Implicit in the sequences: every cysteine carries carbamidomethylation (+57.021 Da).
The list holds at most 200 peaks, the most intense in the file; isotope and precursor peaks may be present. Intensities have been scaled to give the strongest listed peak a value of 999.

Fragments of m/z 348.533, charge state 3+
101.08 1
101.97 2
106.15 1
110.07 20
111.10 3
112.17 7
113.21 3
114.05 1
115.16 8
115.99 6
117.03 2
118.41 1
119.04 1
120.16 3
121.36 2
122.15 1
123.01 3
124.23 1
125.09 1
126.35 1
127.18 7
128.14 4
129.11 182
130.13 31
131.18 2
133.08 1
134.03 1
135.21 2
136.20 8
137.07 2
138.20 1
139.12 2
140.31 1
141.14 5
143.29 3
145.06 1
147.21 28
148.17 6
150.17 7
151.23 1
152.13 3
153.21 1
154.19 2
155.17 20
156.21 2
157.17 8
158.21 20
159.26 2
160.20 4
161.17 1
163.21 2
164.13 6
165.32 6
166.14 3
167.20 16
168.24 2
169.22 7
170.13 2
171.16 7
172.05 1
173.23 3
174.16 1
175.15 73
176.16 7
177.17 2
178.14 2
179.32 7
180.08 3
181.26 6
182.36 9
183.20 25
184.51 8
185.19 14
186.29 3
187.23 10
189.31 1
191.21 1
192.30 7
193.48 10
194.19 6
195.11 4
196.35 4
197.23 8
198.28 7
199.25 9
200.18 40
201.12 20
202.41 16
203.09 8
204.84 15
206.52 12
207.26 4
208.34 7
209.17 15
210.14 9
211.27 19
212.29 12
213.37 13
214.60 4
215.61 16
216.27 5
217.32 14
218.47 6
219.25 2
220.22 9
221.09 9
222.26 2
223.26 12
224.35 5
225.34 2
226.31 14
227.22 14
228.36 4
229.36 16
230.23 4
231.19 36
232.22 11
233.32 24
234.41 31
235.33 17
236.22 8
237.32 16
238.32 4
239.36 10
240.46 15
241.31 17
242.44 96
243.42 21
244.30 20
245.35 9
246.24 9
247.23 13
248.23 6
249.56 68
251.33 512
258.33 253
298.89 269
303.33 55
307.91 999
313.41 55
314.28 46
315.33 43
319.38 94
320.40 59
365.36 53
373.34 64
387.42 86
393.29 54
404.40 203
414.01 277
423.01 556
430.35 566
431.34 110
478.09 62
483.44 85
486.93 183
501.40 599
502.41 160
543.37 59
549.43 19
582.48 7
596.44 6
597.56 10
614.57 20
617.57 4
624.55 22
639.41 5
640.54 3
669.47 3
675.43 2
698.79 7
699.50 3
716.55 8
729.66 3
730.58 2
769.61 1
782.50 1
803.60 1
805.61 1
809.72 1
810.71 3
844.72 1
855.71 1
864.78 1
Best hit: AKDDLPTRK
ID confidence: secure
Modifications: none; Elemental formula: C44H78N14O15; Calculated mass: 1042.5771 Da; Matched intensity: 73%; Bond coverage: 8 of 8; Source protein: SH3 and PX domain-containing protein 2A (SH3PXD2A, Q5TCZ1); Position in protein: 323-331; Neutral mass: 1042.577 Da
Fragment annotation: 129.11 y1-H2O, 147.21 y1, 158.21 b3²⁺, 183.20 b2-NH3, 200.18 b2, 242.44 y4-H2O²⁺, 251.33 y4²⁺, 298.89 y5-H2O²⁺, 303.33 y2, 307.91 y5²⁺, 365.36 y6²⁺, 387.42 y3-NH3, 404.40 y3, 414.01 y7-H2O²⁺, 423.01 y7²⁺, 430.35 b4, 431.34 b4 isotope, 483.44 y4-H2O, 486.93 y8²⁺, 501.40 y4, 502.41 y4 isotope, 543.37 b5, 614.57 y5

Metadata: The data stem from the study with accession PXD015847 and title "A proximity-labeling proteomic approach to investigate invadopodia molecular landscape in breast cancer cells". Source organism: Homo sapiens. The sample: strain: MDA-MB-231; material: cells; extract: avidin pulldown of biotinylated proteins. The protease here was trypsin. Mass spectrometer used: LTQ Orbitrap Velos. Fragment tolerance: 0.5 m/z.